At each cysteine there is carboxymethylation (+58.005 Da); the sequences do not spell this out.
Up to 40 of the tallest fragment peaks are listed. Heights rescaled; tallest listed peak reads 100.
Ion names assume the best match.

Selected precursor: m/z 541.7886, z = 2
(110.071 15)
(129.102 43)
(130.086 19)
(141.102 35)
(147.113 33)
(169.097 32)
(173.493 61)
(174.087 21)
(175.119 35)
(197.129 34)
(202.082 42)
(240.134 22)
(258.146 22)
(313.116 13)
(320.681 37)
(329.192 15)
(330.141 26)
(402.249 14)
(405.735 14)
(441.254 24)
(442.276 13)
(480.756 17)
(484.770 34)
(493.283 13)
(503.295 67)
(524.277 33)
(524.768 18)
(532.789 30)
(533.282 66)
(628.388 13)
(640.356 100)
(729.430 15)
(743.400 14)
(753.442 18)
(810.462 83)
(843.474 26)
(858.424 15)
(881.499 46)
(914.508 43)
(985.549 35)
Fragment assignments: 175.12 [y1 +R], 402.25 [y3 +VQ], 503.30 [y4 +T], 640.36 [y5 +H], 320.68 [y5^2], 753.44 [y6 +L], 810.46 [y7 +G], 405.74 [y7^2], 881.50 [y8 +A], 441.25 [y8^2], 484.77 [y9^2 +S], 202.08 [b2 +NS], 330.14 [b4 +AG], 313.12 [b4-NH3], 174.09 [a2], 532.79 [precursor-H2O^2], 533.28 [precursor-NH3^2], 110.07 [H immonium]
Leading candidate: NSAGLHTVQR, probability 99%
Modifications: none | Explained intensity: 55% | Bonds covered: 8 of 9 | Species: Homo sapiens | Measured neutral mass: 1081.563 Da | Peptide ends: one end was not made by the enzyme | Order taken from the database: V8-Q9

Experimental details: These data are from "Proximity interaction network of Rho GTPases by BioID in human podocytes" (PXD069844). Derived from Homo sapiens. Sample details: material: immortalized podocytes, streptavidin pulldown; treatment: BioID bait Cdc42; genotype: wild type. enzyme=trypsin. Tandem mass spectra were obtained on Orbitrap Fusion.